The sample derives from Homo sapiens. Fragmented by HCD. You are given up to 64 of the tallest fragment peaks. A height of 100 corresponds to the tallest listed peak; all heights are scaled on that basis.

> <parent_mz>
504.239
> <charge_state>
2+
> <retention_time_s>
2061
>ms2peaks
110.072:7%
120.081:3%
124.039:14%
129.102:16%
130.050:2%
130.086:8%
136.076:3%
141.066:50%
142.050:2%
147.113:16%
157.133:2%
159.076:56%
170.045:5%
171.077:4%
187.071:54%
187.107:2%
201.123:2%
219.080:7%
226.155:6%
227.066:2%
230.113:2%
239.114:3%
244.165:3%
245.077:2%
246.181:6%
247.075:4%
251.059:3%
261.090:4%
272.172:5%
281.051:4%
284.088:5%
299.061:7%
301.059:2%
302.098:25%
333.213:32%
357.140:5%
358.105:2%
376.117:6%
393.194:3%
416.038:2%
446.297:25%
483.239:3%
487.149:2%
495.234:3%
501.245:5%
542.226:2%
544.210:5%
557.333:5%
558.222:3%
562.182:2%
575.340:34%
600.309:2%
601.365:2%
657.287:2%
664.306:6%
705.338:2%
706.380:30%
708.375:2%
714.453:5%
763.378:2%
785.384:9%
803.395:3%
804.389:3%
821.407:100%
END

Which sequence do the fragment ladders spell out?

The neutral mass is 1006.463 Da for the 2+ precursor at m/z 504.239.

y series, reading in from the C-terminus, initial value water plus a proton (19.018):
y1 147.113: +128.095 = K
y2 246.181: +99.068 = V
y3 333.213: +87.032 = S
y4 446.297: +113.084 = L/I
y5 575.340: +129.043 = E
y6 706.380: +131.040 = M
y7 821.407: +115.027 = D
Gap between the last y ion and the whole peptide (MH+): 186.06 = a gap consistent with W, or A + D, or E + G

The b ions, taken from the N-terminus, build up from a proton (1.007):
b ion 187.071: +186.064 = a gap consistent with W, or A + D, or E + G
b ion 302.098: +115.027 = D
b ion 562.182: +260.084 = a gap consistent with E + M

From these steps alone: [186.064 Da]DMELSVK. L stands for leucine or isoleucine, which have the same mass.

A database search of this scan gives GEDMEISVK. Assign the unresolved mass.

186.064 Da is GE, whose residues add up to 186.064.
Whole peptide: calculated 1006.464 Da, measured 1006.463.

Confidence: almost certain
Labelled peaks:
147.113: y1
246.181: y2
333.213: y3
446.297: y4
575.340: y5
706.380: y6
821.407: y7
187.071: b2
302.098: b3
562.182: b5
129.102: y1-H2O
130.086: y1-NH3
557.333: y5-H2O
803.395: y7-H2O
284.088: b3-H2O
159.076: a2
495.234: precursor-H2O²⁺
187.107: internal SV
201.123: internal IS
219.080: internal DM-CO
227.066: internal ED-H2O
245.077: internal ED
247.075: internal DM
261.090: internal ME
358.105: internal EDM-H2O
376.117: internal EDM